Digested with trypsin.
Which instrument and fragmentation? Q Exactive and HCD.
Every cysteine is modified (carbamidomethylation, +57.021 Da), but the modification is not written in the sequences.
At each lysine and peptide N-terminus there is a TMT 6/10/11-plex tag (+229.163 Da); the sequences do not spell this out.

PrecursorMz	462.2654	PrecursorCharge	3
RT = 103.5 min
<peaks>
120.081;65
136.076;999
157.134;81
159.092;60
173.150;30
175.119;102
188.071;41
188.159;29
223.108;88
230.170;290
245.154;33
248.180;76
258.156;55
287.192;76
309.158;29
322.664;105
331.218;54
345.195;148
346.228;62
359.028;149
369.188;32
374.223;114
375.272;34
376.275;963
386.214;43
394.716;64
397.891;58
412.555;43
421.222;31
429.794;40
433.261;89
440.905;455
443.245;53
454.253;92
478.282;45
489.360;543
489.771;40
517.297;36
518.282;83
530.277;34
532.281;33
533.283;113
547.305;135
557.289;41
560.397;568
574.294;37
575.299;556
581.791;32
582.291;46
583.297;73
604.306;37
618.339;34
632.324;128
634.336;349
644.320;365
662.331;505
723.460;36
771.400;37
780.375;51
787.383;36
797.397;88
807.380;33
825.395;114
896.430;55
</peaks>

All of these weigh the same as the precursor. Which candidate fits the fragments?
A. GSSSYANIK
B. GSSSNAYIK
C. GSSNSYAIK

Selected: C, GSSNSYAIK. Totals of matched b and y ions: 5 for A, 7 for B and 10 for C.

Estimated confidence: 0.99
Peak annotations: 136.076: Imm-Y, 376.275: y1, 560.397: y3, 575.299: b4, 489.360: y2, 662.331: b5, 644.320: b5-H2O, 634.336: a5, 230.170: intact tag, 547.305: a4, 374.223: b2, 825.395: b6, 454.253: y6-NH3²⁺, 433.261: a3, 797.397: a6, 287.192: b1, 346.228: a2, 896.430: b7, 443.245: b3-H2O, 557.289: b4-H2O, 723.460: y4, 807.380: b6-H2O